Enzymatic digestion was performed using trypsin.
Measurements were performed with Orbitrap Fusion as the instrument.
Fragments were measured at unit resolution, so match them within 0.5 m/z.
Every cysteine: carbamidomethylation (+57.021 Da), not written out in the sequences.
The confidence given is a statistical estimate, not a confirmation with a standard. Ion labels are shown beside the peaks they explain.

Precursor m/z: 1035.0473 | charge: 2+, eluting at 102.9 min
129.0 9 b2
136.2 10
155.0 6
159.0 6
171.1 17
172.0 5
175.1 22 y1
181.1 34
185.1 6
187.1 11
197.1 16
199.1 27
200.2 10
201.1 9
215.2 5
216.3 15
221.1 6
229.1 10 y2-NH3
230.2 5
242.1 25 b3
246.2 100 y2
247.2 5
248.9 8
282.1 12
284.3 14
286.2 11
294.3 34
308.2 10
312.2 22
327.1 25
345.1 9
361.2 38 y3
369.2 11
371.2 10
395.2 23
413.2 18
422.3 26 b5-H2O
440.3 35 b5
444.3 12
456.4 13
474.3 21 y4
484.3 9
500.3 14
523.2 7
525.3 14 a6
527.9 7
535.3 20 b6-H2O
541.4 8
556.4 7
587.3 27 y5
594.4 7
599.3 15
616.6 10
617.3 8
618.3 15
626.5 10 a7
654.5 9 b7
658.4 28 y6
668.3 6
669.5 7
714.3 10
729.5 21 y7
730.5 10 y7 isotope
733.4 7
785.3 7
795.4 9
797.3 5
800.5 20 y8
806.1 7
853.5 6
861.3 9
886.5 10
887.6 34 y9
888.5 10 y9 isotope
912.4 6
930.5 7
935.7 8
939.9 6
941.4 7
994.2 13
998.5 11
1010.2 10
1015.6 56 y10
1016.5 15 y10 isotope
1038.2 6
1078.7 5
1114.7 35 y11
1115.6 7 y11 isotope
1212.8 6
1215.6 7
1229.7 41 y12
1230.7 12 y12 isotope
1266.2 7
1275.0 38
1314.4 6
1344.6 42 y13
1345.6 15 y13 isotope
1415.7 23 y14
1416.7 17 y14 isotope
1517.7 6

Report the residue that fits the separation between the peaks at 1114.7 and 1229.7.
The gap amounts to 115.0; the matching residue is aspartate (D) at residue mass 115.0.

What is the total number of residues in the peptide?
21 residues long.

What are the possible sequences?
{"GALPTLTADDVQSAAALIDAR": "high"}

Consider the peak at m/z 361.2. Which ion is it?
You are looking at y3 at m/z 361.2, which corresponds to the last 3 residues (DAR), charge 1+.

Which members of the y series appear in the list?
y1, y2, y3, y4, y5, y6, y7, y8, y9, y10, y11, y12, y13 and y14.

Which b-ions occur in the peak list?
b2, b3, b5 and b7.